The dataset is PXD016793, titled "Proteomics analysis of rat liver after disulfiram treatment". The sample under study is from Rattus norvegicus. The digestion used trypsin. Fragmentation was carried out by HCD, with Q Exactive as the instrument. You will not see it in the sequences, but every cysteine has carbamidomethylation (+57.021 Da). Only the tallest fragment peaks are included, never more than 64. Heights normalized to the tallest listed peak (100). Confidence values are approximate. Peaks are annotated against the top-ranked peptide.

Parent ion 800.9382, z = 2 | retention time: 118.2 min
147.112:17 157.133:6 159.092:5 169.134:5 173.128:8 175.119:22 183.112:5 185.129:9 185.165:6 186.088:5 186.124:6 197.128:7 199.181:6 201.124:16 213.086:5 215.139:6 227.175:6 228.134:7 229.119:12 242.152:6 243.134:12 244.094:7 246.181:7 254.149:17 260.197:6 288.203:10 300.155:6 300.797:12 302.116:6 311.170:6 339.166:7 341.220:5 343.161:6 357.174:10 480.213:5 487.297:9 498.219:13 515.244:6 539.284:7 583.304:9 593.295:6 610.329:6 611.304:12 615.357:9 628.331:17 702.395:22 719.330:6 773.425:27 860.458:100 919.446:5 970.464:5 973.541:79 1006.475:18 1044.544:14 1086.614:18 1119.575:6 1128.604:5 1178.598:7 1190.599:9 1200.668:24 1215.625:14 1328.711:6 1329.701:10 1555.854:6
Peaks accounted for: SL-CO internal = 173.128; y(1) = 175.119; SL-H2O internal = 183.112; LL-CO internal = 199.181; SL internal = 201.124; LQ(deam)-CO internal = 215.139; LL internal = 227.175; NL internal = 228.134; QL internal = 242.152; LQ(deam) internal = 243.134; Q(deam)N internal = 244.094; b(3)-H2O = 254.149; y(2) = 288.203; NLL internal = 341.220; LQ(deam)N internal = 357.174; y(4) = 487.297; b(5)-NH3 = 498.219; b(5) = 515.244; b(6)-NH3 = 611.304; y(5) = 615.357; b(6) = 628.331; y(6) = 702.395; y(7) = 773.425; y(8) = 860.458; y(9) = 973.541; y(10) = 1086.614; y(11) = 1200.668; y(12) = 1329.701
Putative peptide: ASLQ(deam)NLLSASQAQLR 98%
Chemical formula: C67H117N21O24; Monoisotopic mass: 1599.8580 Da; Precursor error: +2.4 ppm; Backbone bonds with an ion: 11 of 14; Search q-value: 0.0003; Species: Rattus norvegicus